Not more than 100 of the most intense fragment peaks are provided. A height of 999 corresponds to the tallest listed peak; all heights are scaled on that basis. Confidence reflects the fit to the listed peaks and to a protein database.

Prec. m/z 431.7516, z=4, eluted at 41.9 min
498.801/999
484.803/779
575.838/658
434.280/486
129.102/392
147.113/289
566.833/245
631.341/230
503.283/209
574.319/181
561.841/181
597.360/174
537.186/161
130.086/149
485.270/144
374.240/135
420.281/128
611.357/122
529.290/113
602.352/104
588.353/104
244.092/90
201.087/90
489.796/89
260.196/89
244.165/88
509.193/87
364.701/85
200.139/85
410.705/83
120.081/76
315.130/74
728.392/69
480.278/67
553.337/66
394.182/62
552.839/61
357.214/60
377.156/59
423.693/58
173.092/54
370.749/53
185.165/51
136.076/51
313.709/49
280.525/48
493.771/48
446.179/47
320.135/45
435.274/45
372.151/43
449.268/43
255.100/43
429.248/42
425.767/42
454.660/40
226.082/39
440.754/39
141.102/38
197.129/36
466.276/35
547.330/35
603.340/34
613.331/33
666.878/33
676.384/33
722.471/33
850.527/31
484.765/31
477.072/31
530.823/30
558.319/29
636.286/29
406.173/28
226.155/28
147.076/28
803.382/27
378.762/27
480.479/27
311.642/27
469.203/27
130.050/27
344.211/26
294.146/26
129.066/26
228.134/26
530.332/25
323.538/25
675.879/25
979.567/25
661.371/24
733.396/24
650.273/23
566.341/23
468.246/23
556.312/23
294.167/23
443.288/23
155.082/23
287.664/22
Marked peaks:
129.066,internal GA
129.102,y1-H2O
130.086,y1-NH3
147.113,y1
155.082,internal PG
173.092,internal AE-CO
185.165,a2
200.139,internal NI-CO
201.087,internal AE
226.082,internal EN-H2O
228.134,internal NI
244.092,internal EN
260.196,y2
287.664,y5^2
313.709,b5^2
315.130,internal AEN
357.214,y3-NH3
364.701,y7^2
372.151,internal GAEN
374.240,y3
425.767,b7-NH3^2
434.280,b7^2
468.246,internal LQEP
469.203,internal PGAEN
485.270,y4-H2O
489.796,b8-H2O^2
498.801,b8^2
503.283,y4
547.330,b9^2
556.312,y5-H2O
566.833,b10-H2O^2
574.319,y5
575.838,b10^2
602.352,b11-H2O^2
611.357,b11^2
613.331,y6-H2O
631.341,y6
666.878,b12-H2O^2
675.879,b12^2
676.384,b12^2 iso1
722.471,b6-NH3
728.392,y7
850.527,b7-NH3
979.567,b8-NH3
Call: VIRTRLQEPGAENIK 0.99
Chemical formula: C74H130N24O23
Theoretical neutral mass: 1722.9741 Da
Precursor error: +1.9 ppm
Matched intensity: 61%
Cleavages seen: 9 of 14
Source protein: ATP synthase subunit gamma (LOC113503155, A0A7E5WKB5)
Position in protein: 112-126
Protein's organism: Trichoplusia ni
Observed mass: 1722.977 Da

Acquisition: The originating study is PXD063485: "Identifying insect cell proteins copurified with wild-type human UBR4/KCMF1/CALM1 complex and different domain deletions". Origin (species): Trichoplusia ni. Conditions of this sample: strain: High Five cells; material: purified recombinant human UBR4/KCMF1/CALM1 complex with copurified insect proteins; extract: HisTrap affinity and size-exclusion purification. The digesting enzyme was trypsin. Note that the data were acquired on Orbitrap Exploris 480 with HCD fragmentation.